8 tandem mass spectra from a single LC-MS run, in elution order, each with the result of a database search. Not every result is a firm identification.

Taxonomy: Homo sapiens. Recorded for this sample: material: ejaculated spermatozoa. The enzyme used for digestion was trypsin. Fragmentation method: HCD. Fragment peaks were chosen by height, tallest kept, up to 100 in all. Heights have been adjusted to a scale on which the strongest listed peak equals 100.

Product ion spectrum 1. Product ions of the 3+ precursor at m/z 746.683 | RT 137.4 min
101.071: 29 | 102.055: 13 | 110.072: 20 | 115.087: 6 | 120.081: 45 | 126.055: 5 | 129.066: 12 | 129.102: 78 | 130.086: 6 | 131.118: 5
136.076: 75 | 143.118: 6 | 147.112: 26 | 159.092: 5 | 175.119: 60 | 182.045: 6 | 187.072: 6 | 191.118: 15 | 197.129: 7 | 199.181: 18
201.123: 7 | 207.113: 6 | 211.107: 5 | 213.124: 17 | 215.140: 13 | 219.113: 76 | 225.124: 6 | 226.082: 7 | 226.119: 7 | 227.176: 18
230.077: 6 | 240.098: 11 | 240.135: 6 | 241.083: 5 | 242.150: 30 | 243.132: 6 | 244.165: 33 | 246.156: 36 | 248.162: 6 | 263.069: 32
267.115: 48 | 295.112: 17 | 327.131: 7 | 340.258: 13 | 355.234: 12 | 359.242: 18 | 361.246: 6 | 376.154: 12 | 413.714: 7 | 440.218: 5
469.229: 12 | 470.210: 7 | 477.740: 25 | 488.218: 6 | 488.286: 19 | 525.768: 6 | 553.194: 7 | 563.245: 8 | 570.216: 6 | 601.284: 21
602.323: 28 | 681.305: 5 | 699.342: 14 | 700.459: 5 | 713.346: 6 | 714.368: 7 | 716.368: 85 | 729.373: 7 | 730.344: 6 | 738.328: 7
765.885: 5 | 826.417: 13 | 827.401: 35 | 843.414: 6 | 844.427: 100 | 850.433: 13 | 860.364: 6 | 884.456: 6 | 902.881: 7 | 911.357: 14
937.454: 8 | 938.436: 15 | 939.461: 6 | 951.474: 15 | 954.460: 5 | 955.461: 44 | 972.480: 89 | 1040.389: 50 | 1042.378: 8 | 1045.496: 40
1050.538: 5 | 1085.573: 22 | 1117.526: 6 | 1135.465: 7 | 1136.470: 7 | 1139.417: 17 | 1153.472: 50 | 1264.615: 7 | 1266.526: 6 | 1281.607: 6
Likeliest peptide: YMEEKDDEILQQNNELAR
Assignment confidence: 0.99
Matched intensity: 57%
Ions assigned:
- 175.12: y1
- 246.16: y2
- 359.24: y3
- 488.29: y4
- 602.32: y5
- 716.37: y6
- 844.43: y7
- 972.48: y8
- 1085.57: y9
- 843.41: y14^2
- 295.11: b2
- 553.19: b4
- 911.36: b7
- 1040.39: b8
- 1153.47: b9
- 699.34: y6-NH3
- 826.42: y7-H2O
- 827.40: y7-NH3
- 413.71: y7-H2O^2
- 954.46: y8-H2O
- 955.46: y8-NH3
- 477.74: y8-H2O^2
- 713.35: y12-NH3^2
- 1135.47: b9-H2O
- 267.12: a2
- 199.18: internal IL-CO
- 215.14: internal EI-CO
- 225.12: internal EI-H2O
- 227.18: internal IL
- 242.15: internal LQ
- 243.13: internal EI
- 355.23: internal ILQ
- 101.07: imm. Q
- 102.06: imm. E
- 136.08: imm. Y
- 1136.47: b9-H2O+i

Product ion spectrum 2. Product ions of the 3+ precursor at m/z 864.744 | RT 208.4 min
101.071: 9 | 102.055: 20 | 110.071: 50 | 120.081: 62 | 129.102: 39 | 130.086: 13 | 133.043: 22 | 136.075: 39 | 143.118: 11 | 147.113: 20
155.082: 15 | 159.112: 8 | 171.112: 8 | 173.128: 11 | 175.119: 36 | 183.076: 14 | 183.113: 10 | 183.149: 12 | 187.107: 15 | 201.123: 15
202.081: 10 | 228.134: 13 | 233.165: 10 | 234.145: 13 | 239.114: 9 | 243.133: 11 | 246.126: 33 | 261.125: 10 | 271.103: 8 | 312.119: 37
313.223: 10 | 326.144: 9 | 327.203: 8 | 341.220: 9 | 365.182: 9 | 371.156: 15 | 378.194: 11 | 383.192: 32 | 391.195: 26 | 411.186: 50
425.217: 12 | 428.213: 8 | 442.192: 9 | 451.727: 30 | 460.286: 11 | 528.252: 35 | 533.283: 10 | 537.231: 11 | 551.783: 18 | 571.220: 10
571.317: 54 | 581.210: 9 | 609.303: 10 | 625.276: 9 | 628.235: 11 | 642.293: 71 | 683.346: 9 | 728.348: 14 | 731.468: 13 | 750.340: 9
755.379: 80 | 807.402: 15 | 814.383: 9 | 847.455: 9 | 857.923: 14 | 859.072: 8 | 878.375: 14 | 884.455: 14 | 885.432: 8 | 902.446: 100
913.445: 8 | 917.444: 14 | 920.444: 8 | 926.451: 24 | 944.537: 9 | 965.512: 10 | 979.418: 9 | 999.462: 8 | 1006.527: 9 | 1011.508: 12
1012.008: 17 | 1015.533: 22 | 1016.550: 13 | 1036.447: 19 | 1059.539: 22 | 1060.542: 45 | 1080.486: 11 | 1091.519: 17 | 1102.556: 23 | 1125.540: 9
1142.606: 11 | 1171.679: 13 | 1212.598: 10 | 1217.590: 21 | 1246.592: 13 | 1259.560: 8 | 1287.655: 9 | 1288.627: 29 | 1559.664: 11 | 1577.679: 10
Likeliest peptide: [Gln->pyro-Glu]-QAEVC[Carbamidomethyl]GIHTGPLEDSLFLNHSER
Assignment confidence: 0.99
Matched intensity: 61%
Ions assigned:
- 175.12: y1
- 391.20: y3
- 528.25: y4
- 642.29: y5
- 755.38: y6
- 378.19: y6^2
- 902.45: y7
- 451.73: y7^2
- 1015.53: y8
- 1102.56: y9
- 551.78: y9^2
- 1217.59: y10
- 609.30: y10^2
- 807.40: y14^2
- 857.92: y15^2
- 926.45: y16^2
- 1011.51: y18^2
- 1091.52: y19^2
- 183.08: b2
- 312.12: b3
- 411.19: b4
- 571.22: b5
- 628.24: b6
- 878.38: b8
- 979.42: b9
- 1036.45: b10
- 1246.59: b12
- 1577.68: b15
- 625.28: y5-NH3
- 885.43: y7-NH3
- 917.44: y16-H2O^2
- 1559.66: b15-H2O
- 155.08: a2
- 383.19: a4
- 859.07: precursor-NH3^3
- 143.12: internal GI-CO
- 171.11: internal GI
- 173.13: internal SL-CO
- 183.11: internal SL-H2O
- 201.12: internal SL
- 228.13: internal LN
- 239.11: internal HT
- 243.13: internal LE
- 101.07: imm. Q
- 102.06: imm. E
- 110.07: imm. H
- 120.08: imm. F
- 133.04: imm. C(cam)
- 1012.01: y18^2+i

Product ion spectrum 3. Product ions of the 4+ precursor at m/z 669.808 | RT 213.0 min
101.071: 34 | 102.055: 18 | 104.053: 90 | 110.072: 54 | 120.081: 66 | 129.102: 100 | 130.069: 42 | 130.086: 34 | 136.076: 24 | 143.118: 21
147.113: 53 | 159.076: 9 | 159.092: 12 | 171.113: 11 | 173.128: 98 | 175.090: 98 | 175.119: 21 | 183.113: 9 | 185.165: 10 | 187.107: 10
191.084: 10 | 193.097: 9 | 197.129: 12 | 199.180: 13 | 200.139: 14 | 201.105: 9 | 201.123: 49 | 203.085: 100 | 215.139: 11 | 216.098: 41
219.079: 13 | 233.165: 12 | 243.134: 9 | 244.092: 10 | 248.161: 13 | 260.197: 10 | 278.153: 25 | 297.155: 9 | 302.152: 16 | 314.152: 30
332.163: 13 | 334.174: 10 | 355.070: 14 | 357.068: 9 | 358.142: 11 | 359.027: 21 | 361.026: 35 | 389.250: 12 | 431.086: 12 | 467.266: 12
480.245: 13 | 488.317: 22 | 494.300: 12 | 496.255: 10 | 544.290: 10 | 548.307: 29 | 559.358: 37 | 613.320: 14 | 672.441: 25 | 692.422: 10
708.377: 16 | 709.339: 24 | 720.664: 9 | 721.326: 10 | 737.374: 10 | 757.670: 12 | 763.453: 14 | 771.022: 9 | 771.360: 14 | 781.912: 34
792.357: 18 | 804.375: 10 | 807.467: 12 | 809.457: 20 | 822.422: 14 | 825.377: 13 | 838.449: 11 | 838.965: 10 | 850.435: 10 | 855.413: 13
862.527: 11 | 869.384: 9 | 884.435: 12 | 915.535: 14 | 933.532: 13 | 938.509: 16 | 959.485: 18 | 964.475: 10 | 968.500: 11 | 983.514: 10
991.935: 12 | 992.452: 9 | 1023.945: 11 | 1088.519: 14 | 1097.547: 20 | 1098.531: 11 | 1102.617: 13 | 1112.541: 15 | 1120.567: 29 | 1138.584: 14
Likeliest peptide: MAVSQIDGHMSGQM[Oxidation]VEHLMNSVMK
Assignment confidence: 0.55
Could also be: MAVSQIDGHM[Oxidation]SGQMVEHLMNSVMK - 0.35
Ions assigned for the first candidate:
- 147.11: y1
- 278.15: y2
- 709.34: y6
- 822.42: y7
- 959.49: y8
- 480.25: y8^2
- 1088.52: y9
- 869.38: y15^2
- 1023.95: y18^2
- 720.66: y19^3
- 792.36: y21^3
- 825.38: y22^3
- 203.09: b2
- 302.15: b3
- 129.10: y1-H2O
- 130.09: y1-NH3
- 175.09: a2
- 101.07: imm. Q
- 102.06: imm. E
- 104.05: imm. M
- 110.07: imm. H

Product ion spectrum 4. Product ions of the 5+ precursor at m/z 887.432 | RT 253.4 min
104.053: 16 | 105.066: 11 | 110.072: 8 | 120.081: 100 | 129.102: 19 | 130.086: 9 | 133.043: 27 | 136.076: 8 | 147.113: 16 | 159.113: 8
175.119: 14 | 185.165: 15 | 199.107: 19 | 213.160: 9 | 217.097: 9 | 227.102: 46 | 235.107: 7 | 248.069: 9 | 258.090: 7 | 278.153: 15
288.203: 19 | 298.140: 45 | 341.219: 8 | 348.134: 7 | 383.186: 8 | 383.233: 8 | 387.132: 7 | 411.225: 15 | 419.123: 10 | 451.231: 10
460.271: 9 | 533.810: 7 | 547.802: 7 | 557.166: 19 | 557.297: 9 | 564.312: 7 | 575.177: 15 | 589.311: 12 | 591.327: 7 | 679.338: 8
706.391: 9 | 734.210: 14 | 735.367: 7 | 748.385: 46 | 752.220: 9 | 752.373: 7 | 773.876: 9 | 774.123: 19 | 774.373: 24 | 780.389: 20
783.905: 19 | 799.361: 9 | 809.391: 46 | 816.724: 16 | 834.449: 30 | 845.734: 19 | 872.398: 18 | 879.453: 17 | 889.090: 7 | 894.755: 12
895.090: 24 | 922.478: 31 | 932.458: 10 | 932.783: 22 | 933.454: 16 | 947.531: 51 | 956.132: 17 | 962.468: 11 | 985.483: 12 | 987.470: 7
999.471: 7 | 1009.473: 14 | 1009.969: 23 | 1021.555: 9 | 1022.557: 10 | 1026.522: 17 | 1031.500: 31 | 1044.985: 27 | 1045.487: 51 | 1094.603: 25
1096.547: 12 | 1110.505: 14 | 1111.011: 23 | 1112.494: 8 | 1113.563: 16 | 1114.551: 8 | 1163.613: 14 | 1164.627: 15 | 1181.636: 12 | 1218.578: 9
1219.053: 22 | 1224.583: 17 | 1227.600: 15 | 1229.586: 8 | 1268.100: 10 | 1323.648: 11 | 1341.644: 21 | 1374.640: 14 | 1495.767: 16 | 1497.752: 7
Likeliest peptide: VIQLHDQLFSC[Carbamidomethyl]PEALFSPC[Carbamidomethyl]HMNLEAPGIDKIC[Carbamidomethyl]FSSIMK
Assignment confidence: 0.99
Matched intensity: 53%
Ions assigned:
- 147.11: y1
- 278.15: y2
- 872.40: y7
- 985.48: y8
- 557.30: y9^2
- 1495.77: y13
- 748.39: y13^2
- 783.91: y14^2
- 1224.58: y21^2
- 816.72: y21^3
- 1268.10: y22^2
- 845.73: y22^3
- 894.76: y23^3
- 932.46: y24^3
- 956.13: y25^3
- 213.16: b2
- 341.22: b3
- 706.39: b6
- 834.45: b7
- 947.53: b8
- 1094.60: b9
- 547.80: b9^2
- 1181.64: b10
- 591.33: b10^2
- 1341.64: b11
- 1031.50: b27^3
- 129.10: y1-H2O
- 130.09: y1-NH3
- 1096.55: y9-NH3
- 1163.61: b10-H2O
- 1323.65: b11-H2O
- 185.17: a2
- 199.11: internal PE-CO
- 217.10: internal FS-H2O
- 227.10: internal PE
- 235.11: internal FS
- 248.07: internal SC[Carbamidomethyl]
- 258.09: internal C[Carbamidomethyl]P
- 298.14: internal PEA
- 387.13: internal C[Carbamidomethyl]PE
- 411.23: internal PEAL
- 104.05: imm. M
- 110.07: imm. H
- 120.08: imm. F
- 133.04: imm. C(cam)
- 895.09: y23^3+i

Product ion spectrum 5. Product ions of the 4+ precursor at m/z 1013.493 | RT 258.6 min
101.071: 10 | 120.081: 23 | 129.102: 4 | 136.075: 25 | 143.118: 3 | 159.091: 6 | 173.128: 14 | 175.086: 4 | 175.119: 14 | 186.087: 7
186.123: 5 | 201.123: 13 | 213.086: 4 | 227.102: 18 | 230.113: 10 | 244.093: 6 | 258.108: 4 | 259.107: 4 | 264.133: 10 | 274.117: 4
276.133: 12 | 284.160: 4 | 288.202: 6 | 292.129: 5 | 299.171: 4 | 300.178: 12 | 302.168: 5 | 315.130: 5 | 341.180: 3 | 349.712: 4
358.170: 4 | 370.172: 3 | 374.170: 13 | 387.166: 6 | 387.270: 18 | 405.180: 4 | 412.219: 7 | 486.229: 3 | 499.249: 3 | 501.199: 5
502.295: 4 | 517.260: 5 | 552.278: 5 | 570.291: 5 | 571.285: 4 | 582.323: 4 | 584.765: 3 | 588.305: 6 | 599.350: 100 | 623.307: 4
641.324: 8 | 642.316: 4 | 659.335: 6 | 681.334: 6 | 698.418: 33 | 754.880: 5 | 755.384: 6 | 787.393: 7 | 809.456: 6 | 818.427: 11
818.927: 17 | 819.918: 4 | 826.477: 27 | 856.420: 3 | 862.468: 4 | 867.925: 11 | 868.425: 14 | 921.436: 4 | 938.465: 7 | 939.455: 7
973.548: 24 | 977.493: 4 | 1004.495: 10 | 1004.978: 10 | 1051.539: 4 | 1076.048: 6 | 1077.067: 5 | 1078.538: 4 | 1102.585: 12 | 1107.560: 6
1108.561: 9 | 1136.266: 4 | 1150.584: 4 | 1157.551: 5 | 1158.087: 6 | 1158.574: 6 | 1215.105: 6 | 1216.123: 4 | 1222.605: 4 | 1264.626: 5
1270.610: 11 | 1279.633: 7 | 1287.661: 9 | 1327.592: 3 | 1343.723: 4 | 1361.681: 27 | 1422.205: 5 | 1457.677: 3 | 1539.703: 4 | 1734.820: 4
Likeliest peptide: SLTQSAAQSTYADGIQDYWADHLQLGQEFQVPDVLR
Assignment confidence: 0.99
Matched intensity: 58%
Ions assigned:
- 175.12: y1
- 288.20: y2
- 387.27: y3
- 502.30: y4
- 599.35: y5
- 300.18: y5^2
- 698.42: y6
- 349.71: y6^2
- 826.48: y7
- 973.55: y8
- 1102.59: y9
- 1287.66: y11
- 1076.05: y18^2
- 1215.11: y20^2
- 201.12: b2
- 302.17: b3
- 517.26: b5
- 659.34: b7
- 787.39: b8
- 1539.70: b28^2
- 582.32: y5-NH3
- 809.46: y7-NH3
- 1270.61: y21-NH3^2
- 284.16: b3-H2O
- 412.22: b4-H2O
- 499.25: b5-H2O
- 570.29: b6-H2O
- 641.32: b7-H2O
- 856.42: b9-H2O
- 173.13: a2
- 186.09: internal GQ
- 213.09: internal PD
- 230.11: internal TQ
- 244.09: internal QD
- 258.11: internal QE
- 276.13: internal FQ
- 299.17: internal GIQ
- 315.13: internal GQE
- 358.17: internal QSAA
- 101.07: imm. Q
- 120.08: imm. F
- 136.08: imm. Y
- 159.09: imm. W

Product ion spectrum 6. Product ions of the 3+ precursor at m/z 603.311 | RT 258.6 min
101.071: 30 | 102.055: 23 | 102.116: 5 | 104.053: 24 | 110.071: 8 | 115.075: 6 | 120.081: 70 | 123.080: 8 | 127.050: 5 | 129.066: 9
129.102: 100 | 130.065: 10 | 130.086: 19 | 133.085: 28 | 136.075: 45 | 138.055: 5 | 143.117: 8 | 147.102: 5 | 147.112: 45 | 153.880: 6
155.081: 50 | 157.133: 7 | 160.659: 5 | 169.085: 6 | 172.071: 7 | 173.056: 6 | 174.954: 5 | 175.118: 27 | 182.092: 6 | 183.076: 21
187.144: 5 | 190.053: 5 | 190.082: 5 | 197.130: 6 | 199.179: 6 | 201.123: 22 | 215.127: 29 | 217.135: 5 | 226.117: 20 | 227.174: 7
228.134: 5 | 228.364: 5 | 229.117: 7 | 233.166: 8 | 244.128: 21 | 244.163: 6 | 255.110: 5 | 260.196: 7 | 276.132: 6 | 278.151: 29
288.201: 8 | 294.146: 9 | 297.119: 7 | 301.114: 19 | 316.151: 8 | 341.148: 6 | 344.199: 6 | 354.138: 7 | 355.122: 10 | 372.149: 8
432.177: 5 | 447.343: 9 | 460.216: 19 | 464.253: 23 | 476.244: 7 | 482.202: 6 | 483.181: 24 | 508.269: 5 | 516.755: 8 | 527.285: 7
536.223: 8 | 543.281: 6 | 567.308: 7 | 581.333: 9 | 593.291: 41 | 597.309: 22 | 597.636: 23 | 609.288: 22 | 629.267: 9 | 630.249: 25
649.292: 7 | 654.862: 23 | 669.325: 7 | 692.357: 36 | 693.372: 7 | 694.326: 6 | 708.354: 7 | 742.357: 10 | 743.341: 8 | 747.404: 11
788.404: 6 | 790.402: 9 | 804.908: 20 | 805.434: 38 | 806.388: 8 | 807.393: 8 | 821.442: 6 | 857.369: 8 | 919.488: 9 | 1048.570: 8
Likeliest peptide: QAN[Deamidated]GQFIDKLVESVMK
Assignment confidence: 0.90
Matched intensity: 59%
Ions assigned:
- 147.11: y1
- 278.15: y2
- 464.25: y4
- 593.29: y5
- 692.36: y6
- 805.43: y7
- 1048.57: y9
- 581.33: y10^2
- 654.86: y11^2
- 747.40: y13^2
- 804.91: y14^2
- 372.15: b4
- 129.10: y1-H2O
- 130.09: y1-NH3
- 788.40: y7-NH3
- 182.09: b2-H2O
- 183.08: b2-NH3
- 297.12: b3-H2O
- 354.14: b4-H2O
- 355.12: b4-NH3
- 482.20: b5-H2O
- 483.18: b5-NH3
- 629.27: b6-H2O
- 630.25: b6-NH3
- 742.36: b7-H2O
- 743.34: b7-NH3
- 857.37: b8-H2O
- 101.07: a1
- 597.31: precursor-H2O^3
- 597.64: precursor-NH3^3
- 173.06: internal N[Deamidated]G
- 201.12: internal ID-CO
- 229.12: internal ID
- 244.13: internal DK
- 276.13: internal QF
- 301.11: internal N[Deamidated]GQ
- 316.15: internal VES
- 102.06: imm. E
- 104.05: imm. M
- 120.08: imm. F

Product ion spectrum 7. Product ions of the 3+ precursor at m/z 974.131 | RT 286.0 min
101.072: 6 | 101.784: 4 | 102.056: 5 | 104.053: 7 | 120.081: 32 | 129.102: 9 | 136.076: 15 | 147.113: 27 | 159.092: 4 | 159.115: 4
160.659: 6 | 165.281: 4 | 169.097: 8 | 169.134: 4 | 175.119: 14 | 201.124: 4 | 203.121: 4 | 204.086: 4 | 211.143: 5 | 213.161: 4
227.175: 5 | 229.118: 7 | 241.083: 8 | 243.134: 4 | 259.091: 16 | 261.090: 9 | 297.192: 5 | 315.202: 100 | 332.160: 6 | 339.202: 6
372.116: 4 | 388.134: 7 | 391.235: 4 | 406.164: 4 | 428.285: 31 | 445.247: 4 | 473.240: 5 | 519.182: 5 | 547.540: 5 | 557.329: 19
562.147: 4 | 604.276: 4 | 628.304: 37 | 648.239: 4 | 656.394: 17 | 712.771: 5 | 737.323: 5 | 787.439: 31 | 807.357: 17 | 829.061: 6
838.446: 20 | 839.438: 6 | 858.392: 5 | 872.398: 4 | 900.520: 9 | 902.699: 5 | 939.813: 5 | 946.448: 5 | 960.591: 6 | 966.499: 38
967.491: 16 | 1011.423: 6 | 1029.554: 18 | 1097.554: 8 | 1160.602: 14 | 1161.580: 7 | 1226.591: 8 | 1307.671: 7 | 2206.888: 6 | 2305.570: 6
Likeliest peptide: ENRIN[Deamidated]PLQMEEEEFMEIMVEIPAK
Assignment confidence: 0.60
Could also be: EN[Deamidated]RINPLQMEEEEFMEIMVEIPAK - 0.40
Ions assigned for the first candidate:
- 147.11: y1
- 315.20: y3
- 428.29: y4
- 557.33: y5
- 656.39: y6
- 787.44: y7
- 900.52: y8
- 1029.55: y9
- 1160.60: y10
- 1307.67: y11
- 628.30: b5
- 838.45: b7
- 966.50: b8
- 1226.59: b10
- 807.36: b13^2
- 129.10: y1-H2O
- 201.12: y2-NH3
- 297.19: y3-H2O
- 102.06: a1
- 169.10: internal PA
- 211.14: internal PL
- 229.12: internal IN[Deamidated]
- 241.08: internal EE-H2O
- 243.13: internal EI
- 259.09: internal EE
- 261.09: internal ME
- 339.20: internal PLQ
- 388.13: internal EEE
- 473.24: internal EIMV
- 101.07: imm. Q
- 104.05: imm. M
- 120.08: imm. F

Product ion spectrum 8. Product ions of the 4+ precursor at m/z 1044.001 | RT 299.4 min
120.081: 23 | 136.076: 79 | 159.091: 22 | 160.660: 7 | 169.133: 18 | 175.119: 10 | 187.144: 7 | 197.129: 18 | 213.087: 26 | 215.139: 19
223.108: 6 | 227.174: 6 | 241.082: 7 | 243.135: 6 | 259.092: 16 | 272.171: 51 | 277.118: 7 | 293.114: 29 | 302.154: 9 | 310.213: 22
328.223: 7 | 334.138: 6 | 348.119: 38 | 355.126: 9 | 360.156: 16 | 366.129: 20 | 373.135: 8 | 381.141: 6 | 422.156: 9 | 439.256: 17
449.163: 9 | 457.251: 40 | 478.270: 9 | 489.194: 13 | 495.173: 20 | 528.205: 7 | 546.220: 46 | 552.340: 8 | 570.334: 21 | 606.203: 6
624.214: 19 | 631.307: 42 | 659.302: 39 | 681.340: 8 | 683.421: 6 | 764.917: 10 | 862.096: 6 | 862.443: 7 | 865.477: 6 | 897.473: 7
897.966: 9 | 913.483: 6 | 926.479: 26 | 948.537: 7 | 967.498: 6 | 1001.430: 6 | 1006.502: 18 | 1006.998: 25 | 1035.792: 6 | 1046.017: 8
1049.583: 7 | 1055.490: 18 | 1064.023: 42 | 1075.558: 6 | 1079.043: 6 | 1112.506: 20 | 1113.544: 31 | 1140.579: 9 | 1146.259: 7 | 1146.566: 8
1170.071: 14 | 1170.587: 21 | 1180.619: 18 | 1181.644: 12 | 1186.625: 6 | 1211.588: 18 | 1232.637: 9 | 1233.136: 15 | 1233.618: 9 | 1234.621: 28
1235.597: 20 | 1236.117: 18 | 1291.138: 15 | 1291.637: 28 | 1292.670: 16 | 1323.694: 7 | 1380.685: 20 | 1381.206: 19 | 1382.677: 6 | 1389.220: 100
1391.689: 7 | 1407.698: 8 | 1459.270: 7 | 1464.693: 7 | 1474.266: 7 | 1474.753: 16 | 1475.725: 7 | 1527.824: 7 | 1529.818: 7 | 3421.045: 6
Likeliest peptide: DSYEENPDFEGIPVLELVDSMANWVHHTQHILPQGR
Assignment confidence: 0.99
Matched intensity: 66%
Ions assigned:
- 175.12: y1
- 457.25: y4
- 570.33: y5
- 683.42: y6
- 948.54: y8
- 1049.58: y9
- 1186.63: y10
- 1323.69: y11
- 897.47: y15^2
- 1006.50: y17^2
- 1064.02: y18^2
- 1113.54: y19^2
- 1234.62: y21^2
- 1291.14: y22^2
- 1389.22: y24^2
- 926.48: y24^3
- 1474.27: y26^2
- 366.13: b3
- 495.17: b4
- 624.21: b5
- 1055.49: y18-NH3^2
- 1380.69: y24-NH3^2
- 348.12: b3-H2O
- 606.20: b5-H2O
- 169.13: internal PV-CO
- 197.13: internal PV
- 213.09: internal PD
- 215.14: internal LE-CO
- 227.17: internal IL
- 241.08: internal EE-H2O
- 243.14: internal LE
- 259.09: internal EE
- 277.12: internal FE
- 293.11: internal YE
- 310.21: internal IPV
- 334.14: internal FEG
- 355.13: internal EEN-H2O
- 360.16: internal PDF
- 373.14: internal EEN
- 422.16: internal YEE
- 439.26: internal PVLE
- 449.16: internal DFEG
- 489.19: internal PDFE
- 546.22: internal PDFEG
- 552.34: internal PVLEL
- 659.30: internal PDFEGI
- 120.08: imm. F
- 136.08: imm. Y
- 159.09: imm. W
- 1007.00: y17^2+i
- 1291.64: y22^2+i